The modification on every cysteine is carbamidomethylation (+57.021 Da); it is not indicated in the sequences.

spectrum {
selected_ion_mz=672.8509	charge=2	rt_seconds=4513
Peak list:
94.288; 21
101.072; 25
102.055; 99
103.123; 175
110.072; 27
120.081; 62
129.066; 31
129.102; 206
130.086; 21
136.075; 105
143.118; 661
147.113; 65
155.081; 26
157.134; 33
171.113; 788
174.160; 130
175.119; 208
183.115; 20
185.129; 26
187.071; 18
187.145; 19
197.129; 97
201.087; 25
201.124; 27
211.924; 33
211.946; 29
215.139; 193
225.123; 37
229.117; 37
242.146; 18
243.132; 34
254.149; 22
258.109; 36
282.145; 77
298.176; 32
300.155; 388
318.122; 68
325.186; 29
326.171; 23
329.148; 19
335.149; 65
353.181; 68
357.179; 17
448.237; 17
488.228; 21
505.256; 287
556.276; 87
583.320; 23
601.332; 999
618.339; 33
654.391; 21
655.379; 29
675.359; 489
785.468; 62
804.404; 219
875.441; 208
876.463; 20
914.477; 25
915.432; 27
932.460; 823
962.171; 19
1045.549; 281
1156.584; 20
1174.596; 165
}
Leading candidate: AVELGAEGIGLCR (prob. 0.99)
Formula: C56H97N17O19S
Calculated mass: 1343.6867 Da
Precursor error: +0.4 ppm
Observed mass: 1343.687 Da
Residues the ladder does not order: A1-V2
Assigned peaks: 101.072 -> internal GA-28 | 102.055 -> imm(E) | 129.066 -> internal GA | 143.118 -> a2 | 171.113 -> b2 | 175.119 -> y1 | 187.071 -> internal EG | 201.087 -> internal AE | 201.124 -> internal VE-28 | 215.139 -> internal EL-28 | 225.123 -> internal EL-18 | 229.117 -> internal VE | 243.132 -> internal EL | 258.109 -> internal GAE | 282.145 -> b3-18 | 300.155 -> b3 | 318.122 -> y2-17 | 335.149 -> y2 | 357.179 -> internal EGIG | 448.237 -> y3 | 488.228 -> y4-17 | 505.256 -> y4 | 618.339 -> y5 | 675.359 -> y6 | 804.404 -> y7 | 875.441 -> y8 | 915.432 -> y9-17 | 932.460 -> y9 | 1045.549 -> y10 | 1156.584 -> y11-18 | 1174.596 -> y11

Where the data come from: Recorded for this sample: organism: human gut metagenome; material: feces. The proteins had been digested by trypsin. The peptides were measured on Q Exactive HF.